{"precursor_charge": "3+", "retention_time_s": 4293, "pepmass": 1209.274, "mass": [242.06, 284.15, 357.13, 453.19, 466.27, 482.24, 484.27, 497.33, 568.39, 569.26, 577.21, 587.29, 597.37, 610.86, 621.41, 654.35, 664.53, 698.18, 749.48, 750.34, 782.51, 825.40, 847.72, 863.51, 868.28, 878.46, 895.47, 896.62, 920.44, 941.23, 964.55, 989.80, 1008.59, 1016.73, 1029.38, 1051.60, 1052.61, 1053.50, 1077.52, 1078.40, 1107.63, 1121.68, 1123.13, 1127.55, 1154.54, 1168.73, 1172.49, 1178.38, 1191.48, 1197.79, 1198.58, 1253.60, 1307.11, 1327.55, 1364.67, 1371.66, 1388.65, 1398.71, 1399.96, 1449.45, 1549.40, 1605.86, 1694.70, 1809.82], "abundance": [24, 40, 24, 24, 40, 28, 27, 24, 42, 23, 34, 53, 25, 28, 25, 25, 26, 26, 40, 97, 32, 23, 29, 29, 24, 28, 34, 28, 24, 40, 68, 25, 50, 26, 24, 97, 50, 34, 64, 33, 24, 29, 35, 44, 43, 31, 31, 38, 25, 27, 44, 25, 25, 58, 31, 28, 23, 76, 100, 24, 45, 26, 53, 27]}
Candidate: QILLGIQELLNEPNIQDPAQAEAYTIYC[Carbamidomethyl]QNR[Label:13C(6)15N(4)]
Chance of being right: 0.99
Lower-ranked matches: none
PTMs: carbamidomethylation on C28 and a heavy SILAC label on R31 | Monoisotopic mass: 3624.8122 Da | Matched intensity: 37% | Cleavages seen: 15 of 30 | Protein match: SUMO-conjugating enzyme UBC9 (UBE2I, P63279)
Annotated peaks:
m/z 242.06: b2+
m/z 497.33: a5+
m/z 587.29: y4+
m/z 621.41: b6-NH3+
m/z 664.53: y10++
m/z 749.48: b7-NH3+
m/z 750.34: y5+
m/z 863.51: y6+
m/z 878.46: b8-NH3+
m/z 895.47: b8+
m/z 964.55: y7+
m/z 1008.59: b9+
m/z 1121.68: b10+
m/z 1127.55: y8+
m/z 1198.58: y9+
m/z 1327.55: y10+
m/z 1364.67: b12+
m/z 1398.71: y11+
m/z 1694.70: y14+
m/z 1809.82: y15+

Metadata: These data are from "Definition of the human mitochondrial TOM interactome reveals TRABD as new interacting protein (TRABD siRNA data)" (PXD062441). This one is from Homo sapiens. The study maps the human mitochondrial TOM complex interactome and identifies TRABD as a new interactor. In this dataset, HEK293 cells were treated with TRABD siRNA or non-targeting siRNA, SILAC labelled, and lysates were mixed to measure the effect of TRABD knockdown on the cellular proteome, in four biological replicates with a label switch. Experimental condition: strain: HEK293 Flp-In T-REx; material: whole cell lysate; medium: SILAC DMEM high glucose with 10% dialyzed FBS; time: 72 h after siRNA transfection; silac mix: TRABD siRNA versus non-targeting siRNA. Digested with trypsin. The measurements used Orbitrap Ascend as the mass spectrometer and HCD for fragmentation. Expect fragment mass errors of up to 0.5 m/z.